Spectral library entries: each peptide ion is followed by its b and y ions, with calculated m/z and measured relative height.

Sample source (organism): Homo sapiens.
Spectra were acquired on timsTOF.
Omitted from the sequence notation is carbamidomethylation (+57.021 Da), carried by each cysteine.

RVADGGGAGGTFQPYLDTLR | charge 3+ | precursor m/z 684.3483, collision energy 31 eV
```
288.203 / 15 <y2>
342.675 / 62 <b8 2+>
439.243 / 81 <y7 2+>
442.241 / 58 <b4>
450.220 / 65 <b11 2+>
503.272 / 51 <y8 2+>
504.278 / 28 <y4>
523.754 / 48 <b12 2+>
556.284 / 27 <b6>
576.806 / 33 <y9 2+>
587.784 / 37 <b13 2+>
613.305 / 58 <b7>
617.362 / 39 <y5>
684.342 / 27 <b8>
684.351 / 63 <y12 2+>
717.842 / 40 <b15 2+>
741.364 / 15 <b9>
780.425 / 15 <y6>
798.385 / 37 <b10>
877.478 / 100 <y7>
882.421 / 20 <b18 2+>
899.433 / 64 <b11>
1005.536 / 6 <y8>
1046.501 / 26 <b12>
1152.605 / 13 <y9>
```

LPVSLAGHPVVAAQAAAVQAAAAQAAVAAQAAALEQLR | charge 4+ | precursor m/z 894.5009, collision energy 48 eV
```
397.245 / 10 <b4>
658.388 / 80 <y5>
670.888 / 98 <b14 2+>
729.425 / 52 <y6>
775.446 / 42 <b8>
777.444 / 78 <b17 2+>
800.462 / 62 <y7>
871.500 / 35 <y8>
872.499 / 50 <b9>
997.563 / 66 <b22 2+>
999.558 / 100 <y9>
1070.636 / 82 <b11>
1141.632 / 82 <y11>
1240.701 / 45 <y12>
```

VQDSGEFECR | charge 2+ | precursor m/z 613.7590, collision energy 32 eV
```
228.134 / 32 <b2>
335.150 / 30 <y2>
343.161 / 22 <b3>
430.193 / 28 <b4>
464.192 / 11 <y3>
487.215 / 30 <b5>
611.261 / 20 <y4>
740.303 / 30 <y5>
797.325 / 19 <y6>
884.357 / 27 <y7>
999.384 / 100 <y8>
1127.442 / 14 <y9>
```

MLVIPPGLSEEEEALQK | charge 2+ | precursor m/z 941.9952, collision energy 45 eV
```
245.132 / 11 <b2>
344.200 / 100 <b3>
457.284 / 48 <b4>
554.337 / 64 <b5>
588.335 / 26 <y5>
1426.706 / 17 <y13>
```

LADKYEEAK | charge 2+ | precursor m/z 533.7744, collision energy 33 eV
```
218.150 / 62 <y2>
300.155 / 32 <b3>
428.250 / 21 <b4>
476.235 / 29 <y4>
591.314 / 22 <b5>
639.298 / 72 <y5>
720.356 / 24 <b6>
767.393 / 22 <y6>
849.399 / 22 <b7>
882.420 / 100 <y7>
920.436 / 18 <b8>
953.457 / 41 <y8>
```

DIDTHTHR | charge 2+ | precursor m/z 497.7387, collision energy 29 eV
```
229.118 / 42 <b2>
312.178 / 26 <y2>
344.145 / 28 <b3>
413.226 / 100 <y3>
550.284 / 94 <y4>
582.252 / 50 <b5>
651.332 / 21 <y5>
683.299 / 25 <b6>
766.359 / 89 <y6>
820.358 / 14 <b7>
879.443 / 11 <y7>
```

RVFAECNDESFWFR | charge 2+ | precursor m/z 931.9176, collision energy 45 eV
```
474.282 / 31 <b4>
603.325 / 81 <b5>
655.335 / 100 <y4>
742.367 / 40 <y5>
763.356 / 53 <b6>
871.410 / 61 <y6>
877.398 / 75 <b7>
992.425 / 28 <b8>
1100.480 / 39 <y8>
1121.468 / 66 <b9>
1460.590 / 37 <y11>
```

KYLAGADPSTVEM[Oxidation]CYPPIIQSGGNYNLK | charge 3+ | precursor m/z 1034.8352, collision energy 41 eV
```
700.880 / 71 <y13 2+>
851.876 / 42 <b15 2+>
900.403 / 100 <b16 2+>
903.457 / 55 <b9>
980.480 / 85 <y9>
1093.564 / 45 <y10>
1103.573 / 32 <b11>
1303.700 / 14 <y12>
```

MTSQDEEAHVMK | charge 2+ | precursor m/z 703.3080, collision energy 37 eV
```
278.153 / 60 <y2>
448.186 / 61 <b4>
514.281 / 52 <y4>
563.213 / 100 <b5>
585.318 / 60 <y5>
714.360 / 68 <y6>
958.430 / 63 <y8>
1086.488 / 17 <y9>
1173.521 / 25 <y10>
1259.503 / 38 <b11>
```

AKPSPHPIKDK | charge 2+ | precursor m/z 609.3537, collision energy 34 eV
```
384.224 / 64 <b4>
390.235 / 55 <y3>
600.372 / 50 <y5>
618.336 / 52 <b6>
715.389 / 30 <b7>
834.483 / 38 <y7>
921.515 / 100 <y8>
956.568 / 39 <b9>
1018.568 / 51 <y9>
1071.595 / 77 <b10>
```

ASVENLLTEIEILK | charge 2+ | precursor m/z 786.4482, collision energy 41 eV
```
373.281 / 50 <y3>
387.187 / 55 <b4>
501.230 / 40 <b5>
502.324 / 58 <y4>
614.314 / 55 <b6>
615.408 / 58 <y5>
727.398 / 47 <b7>
744.450 / 72 <y6>
828.446 / 9 <b8>
845.498 / 63 <y7>
957.489 / 16 <b9>
958.582 / 18 <y8>
1071.666 / 61 <y9>
1314.751 / 100 <y11>
```

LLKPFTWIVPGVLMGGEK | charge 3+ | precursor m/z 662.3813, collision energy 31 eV
```
226.665 / 7 <b4 2+>
443.763 / 100 <b7 2+>
444.236 / 89 <y9 2+>
521.239 / 61 <y5>
634.323 / 48 <y6>
700.439 / 19 <b6>
733.391 / 23 <y7>
790.413 / 20 <y8>
815.937 / 57 <y15 2+>
855.494 / 39 <b16 2+>
879.984 / 60 <y16 2+>
886.519 / 19 <b7>
887.466 / 56 <y9>
986.534 / 87 <y10>
999.603 / 7 <b8>
1098.671 / 27 <b9>
```

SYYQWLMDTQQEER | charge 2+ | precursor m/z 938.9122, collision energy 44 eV
```
433.204 / 100 <y3>
542.225 / 72 <b4>
689.321 / 26 <y5>
728.304 / 34 <b5>
841.388 / 100 <b6>
905.396 / 63 <y7>
1036.436 / 46 <y8>
1149.521 / 55 <y9>
1335.600 / 48 <y10>
```